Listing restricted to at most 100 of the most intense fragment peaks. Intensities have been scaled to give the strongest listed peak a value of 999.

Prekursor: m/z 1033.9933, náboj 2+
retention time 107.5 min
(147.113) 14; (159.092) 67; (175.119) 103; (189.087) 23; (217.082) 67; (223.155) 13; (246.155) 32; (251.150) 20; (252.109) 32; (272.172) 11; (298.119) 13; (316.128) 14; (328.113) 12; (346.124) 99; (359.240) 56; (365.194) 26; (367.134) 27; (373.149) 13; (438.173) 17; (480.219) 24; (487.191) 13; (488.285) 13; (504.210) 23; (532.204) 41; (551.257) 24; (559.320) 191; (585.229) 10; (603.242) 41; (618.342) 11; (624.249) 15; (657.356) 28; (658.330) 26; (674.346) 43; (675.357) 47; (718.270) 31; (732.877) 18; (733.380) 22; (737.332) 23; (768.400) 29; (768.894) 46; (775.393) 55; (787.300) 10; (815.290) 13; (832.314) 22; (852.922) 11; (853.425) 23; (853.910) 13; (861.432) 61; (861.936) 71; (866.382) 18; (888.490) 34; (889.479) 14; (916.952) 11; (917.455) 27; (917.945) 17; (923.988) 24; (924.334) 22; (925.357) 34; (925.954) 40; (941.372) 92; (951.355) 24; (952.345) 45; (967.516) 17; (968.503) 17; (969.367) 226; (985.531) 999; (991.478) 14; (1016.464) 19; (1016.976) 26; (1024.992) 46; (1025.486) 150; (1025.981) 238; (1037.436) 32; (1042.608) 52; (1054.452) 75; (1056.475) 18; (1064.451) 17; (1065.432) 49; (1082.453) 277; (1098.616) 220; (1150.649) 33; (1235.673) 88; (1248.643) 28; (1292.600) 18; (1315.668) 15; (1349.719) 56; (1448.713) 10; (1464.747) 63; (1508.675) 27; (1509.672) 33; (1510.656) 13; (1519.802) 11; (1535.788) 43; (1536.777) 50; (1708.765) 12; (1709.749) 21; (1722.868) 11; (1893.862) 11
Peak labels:
ion	m/z
y1 +R	175.119
y2 +A	246.155
y3 +L	359.240
y4 +E	488.285
y5 +A	559.320
y6 +D	674.346
y7 +T	775.393
y9 +PL	985.531
y10 +L	1098.616
y11 +H	1235.673
y11++	618.342
y12 +N	1349.719
y12++	675.357
y13 +D	1464.747
y13++	732.877
y14 +A	1535.788
y14++	768.400
y15++ +W	861.432
y16++ +E	925.954
b2 +SE	217.082
b3 +E	346.124
b4 +W	532.204
b5 +A	603.242
b6 +D	718.270
b7 +N	832.314
b8 +H	969.367
b9 +L	1082.453
b11 +PL	1292.600
b13 +TD	1508.675
y9-H2O	967.516
y9-NH3	968.503
y15-NH3++	852.922
y16-H2O++	916.952
b3-H2O	328.113
b5-H2O	585.229
b7-NH3	815.290
b8-H2O	951.355
b8-NH3	952.345
b9-H2O	1064.451
b9-NH3	1065.432
a2	189.087
a4	504.210
a8	941.372
a9	1054.452
parent-H2O++	1024.992
parent-NH3++	1025.486
HL-CO internal	223.155
HL internal	251.150
NH internal	252.109
EW-H2O internal	298.119
EW internal	316.128
NHL internal	365.194
DNH internal	367.134
WAD internal	373.149
ADNH internal	438.173
DNHL internal	480.219
WADN internal	487.191
imm W	159.092
y13++ iso1	733.380
y15++ iso1	861.936
parent-NH3++ iso1	1025.981
b13 iso1	1509.672
Sequences that fit:
  SEEWADNHLPLTDAELAR 99%
Theoretical neutral mass: 2065.9705 Da
Precursor error: +0.7 ppm
Explained intensity: 84%
Bond coverage: 15 of 17
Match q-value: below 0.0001
Species: Homo sapiens
Stretches of unproven order: S1-E2, P10-L11

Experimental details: Organisms in this study: Homo sapiens and Mus musculus. The digest was prepared with trypsin. MS/MS acquired on Q Exactive.